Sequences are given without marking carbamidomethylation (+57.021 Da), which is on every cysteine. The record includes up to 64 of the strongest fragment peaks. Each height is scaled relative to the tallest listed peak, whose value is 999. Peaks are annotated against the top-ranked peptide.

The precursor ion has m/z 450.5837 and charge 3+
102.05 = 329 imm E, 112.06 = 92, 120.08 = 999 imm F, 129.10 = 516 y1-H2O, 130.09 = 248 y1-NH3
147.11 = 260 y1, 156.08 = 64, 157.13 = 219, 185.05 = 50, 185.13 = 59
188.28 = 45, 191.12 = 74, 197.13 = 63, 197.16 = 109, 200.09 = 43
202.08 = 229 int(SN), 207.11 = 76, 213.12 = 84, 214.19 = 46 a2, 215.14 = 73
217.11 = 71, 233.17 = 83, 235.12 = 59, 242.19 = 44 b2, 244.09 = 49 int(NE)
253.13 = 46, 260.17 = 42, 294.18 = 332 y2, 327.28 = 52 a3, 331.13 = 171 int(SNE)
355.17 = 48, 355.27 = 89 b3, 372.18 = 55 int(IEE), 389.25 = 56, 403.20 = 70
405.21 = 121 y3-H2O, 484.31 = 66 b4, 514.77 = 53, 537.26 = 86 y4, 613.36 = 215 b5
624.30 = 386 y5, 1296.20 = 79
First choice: KLIEELSNEFK
Probability correct: 99%
Modifications: none
Backbone bonds with an ion: 8 of 10
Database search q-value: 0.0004
Stretches of unproven order: K1-L2, N8-E9

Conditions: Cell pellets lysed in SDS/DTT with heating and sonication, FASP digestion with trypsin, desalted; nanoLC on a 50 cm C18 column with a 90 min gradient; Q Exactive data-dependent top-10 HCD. Experimental condition: organism: Treponema pedis; material: cell pellet. The protease used was trypsin. Recorded on Q Exactive.